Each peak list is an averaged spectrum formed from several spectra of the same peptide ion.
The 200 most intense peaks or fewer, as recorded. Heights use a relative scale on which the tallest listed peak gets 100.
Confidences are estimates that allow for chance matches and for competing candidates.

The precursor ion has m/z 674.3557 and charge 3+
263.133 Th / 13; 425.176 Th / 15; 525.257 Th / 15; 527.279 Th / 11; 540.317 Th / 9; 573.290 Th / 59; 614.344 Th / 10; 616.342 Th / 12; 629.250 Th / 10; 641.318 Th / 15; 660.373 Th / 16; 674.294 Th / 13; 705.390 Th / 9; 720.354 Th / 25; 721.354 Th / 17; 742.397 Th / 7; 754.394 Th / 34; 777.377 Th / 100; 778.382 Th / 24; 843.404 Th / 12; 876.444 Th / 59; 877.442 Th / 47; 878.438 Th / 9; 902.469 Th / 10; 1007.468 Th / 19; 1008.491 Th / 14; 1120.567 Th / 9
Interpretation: AAAAAADVIFLMVGFPSDVR (prob. 90%)
Modified residues: none
Chemical formula: C92H145N23O26S
Calculated mass: 2020.0452 Da
Backbone bonds with an ion: 8 of 19
Peak annotations: 573.290: y(5), 641.318: b(8), 720.354: y(6), 721.354: y(6) isotope, 754.394: b(9), 777.377: y(7), 778.382: y(7) isotope, 876.444: y(8), 877.442: y(8) isotope, 878.438: y(8) 2nd isotope, 1007.468: y(9), 1120.567: y(10)

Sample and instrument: Sampled organism(s): Zea mays. Peptides were fragmented with CID.